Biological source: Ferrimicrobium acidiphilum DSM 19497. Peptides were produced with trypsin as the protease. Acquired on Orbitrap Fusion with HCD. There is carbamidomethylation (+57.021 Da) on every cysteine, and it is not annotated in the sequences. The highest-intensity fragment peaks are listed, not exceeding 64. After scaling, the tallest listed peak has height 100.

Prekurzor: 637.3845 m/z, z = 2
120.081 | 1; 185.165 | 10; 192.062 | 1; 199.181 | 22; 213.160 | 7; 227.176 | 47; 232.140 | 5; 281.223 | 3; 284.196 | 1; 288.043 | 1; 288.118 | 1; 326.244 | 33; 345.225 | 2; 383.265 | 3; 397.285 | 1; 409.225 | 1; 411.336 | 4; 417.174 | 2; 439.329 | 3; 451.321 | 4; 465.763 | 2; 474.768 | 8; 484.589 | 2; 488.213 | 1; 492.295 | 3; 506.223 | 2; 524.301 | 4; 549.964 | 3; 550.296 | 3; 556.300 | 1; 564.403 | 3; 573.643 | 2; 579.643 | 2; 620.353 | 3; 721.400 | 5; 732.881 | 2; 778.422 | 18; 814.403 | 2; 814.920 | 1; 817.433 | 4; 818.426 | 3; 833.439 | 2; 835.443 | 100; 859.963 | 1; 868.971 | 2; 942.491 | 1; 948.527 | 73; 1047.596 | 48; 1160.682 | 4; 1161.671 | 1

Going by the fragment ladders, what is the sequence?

Precursor neutral mass is 1272.754 Da (m/z 637.3845, charge state 2+).

The y series goes from the C-terminus, and its starting value is water plus a proton (19.018):
y2 232.140: +213.122 = a gap consistent with G + R, or N + V
y3 345.225: +113.085 = L/I
y4 492.295: +147.070 = F
y5 620.353: +128.058 = Q
y6 721.400: +101.047 = T
y7 778.422: +57.022 = G
y8 835.443: +57.021 = G
y9 948.527: +113.084 = L/I
y10 1047.596: +99.069 = V
y11 1160.682: +113.086 = L/I
Final y -> MH+: 113.08 = L/I

Beginning at a proton (1.007), read the b ions from the N-terminus:
b2 227.176: +226.169 = maybe L/I + L/I
b3 326.244: +99.068 = V
b4 439.329: +113.085 = L/I

Sequence with mass gaps: LLVLGGTQFL[gap 213.122]. Mass does not tell L from I, so L stands for either.

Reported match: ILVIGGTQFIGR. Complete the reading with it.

GR weighs 213.123, for the gap of 213.122.
Whole peptide: calculated 1272.755 Da, measured 1272.754.

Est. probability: 99%
Fragment ions: 835.443 (y8) | 948.527 (y9) | 1047.596 (y10) | 227.176 (b2) | 326.244 (b3) | 199.181 (a2) | 778.422 (y7) | 185.165 (internal LV-CO) | 474.768 (y9^2+) | 213.160 (internal LV) | 232.140 (y2) | 721.400 (y6) | 1160.682 (y11) | 817.433 (y8-H2O) | 411.336 (a4) | 524.301 (y10^2+) | 620.353 (y5) | 492.295 (y4) | 383.265 (internal LVIG) | 439.329 (b4) | 345.225 (y3) | 465.763 (y9-H2O^2+) | 120.081 (F immonium)